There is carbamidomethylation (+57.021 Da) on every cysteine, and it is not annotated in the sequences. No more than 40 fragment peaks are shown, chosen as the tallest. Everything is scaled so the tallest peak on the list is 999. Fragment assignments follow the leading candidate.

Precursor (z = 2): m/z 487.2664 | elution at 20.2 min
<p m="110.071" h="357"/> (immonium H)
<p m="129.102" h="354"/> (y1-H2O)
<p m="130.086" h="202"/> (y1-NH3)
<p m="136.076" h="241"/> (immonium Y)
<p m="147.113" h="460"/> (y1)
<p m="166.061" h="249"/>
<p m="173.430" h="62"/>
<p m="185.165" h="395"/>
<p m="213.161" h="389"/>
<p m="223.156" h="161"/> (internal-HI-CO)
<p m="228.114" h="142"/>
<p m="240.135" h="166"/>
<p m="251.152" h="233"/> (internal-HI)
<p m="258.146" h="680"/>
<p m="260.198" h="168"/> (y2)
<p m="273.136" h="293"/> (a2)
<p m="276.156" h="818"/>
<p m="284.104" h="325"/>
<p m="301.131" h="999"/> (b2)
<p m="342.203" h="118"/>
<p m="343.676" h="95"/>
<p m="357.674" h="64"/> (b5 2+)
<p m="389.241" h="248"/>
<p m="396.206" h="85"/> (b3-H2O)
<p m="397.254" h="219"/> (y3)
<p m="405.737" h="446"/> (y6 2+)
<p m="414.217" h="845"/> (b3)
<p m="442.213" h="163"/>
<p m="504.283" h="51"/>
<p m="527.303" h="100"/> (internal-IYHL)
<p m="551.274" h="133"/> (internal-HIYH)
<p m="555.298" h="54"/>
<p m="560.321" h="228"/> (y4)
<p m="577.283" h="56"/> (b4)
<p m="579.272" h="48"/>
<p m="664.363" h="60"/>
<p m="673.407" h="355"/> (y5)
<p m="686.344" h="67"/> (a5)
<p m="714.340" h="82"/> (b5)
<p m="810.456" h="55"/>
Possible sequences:
1. YHIYHLK (confidence 99%)
Modified residues: none | Elemental formula: C48H68N12O10 | Calculated monoisotopic mass: 972.5181 Da | Precursor mass error: +0.1 ppm | Explained intensity: 60% | Bond coverage: 6 of 6 | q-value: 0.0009 | Taxon: Fusobacterium nucleatum | Measured neutral mass: 972.518 Da

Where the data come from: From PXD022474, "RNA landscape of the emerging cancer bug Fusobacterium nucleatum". Sampled organism(s): Fusobacterium nucleatum subsp. nucleatum ATCC 23726. Conditions of this sample: strain: ATCC 23726. The digesting enzyme was trypsin. Spectra were acquired by HCD fragmentation; the instrument was Orbitrap Fusion.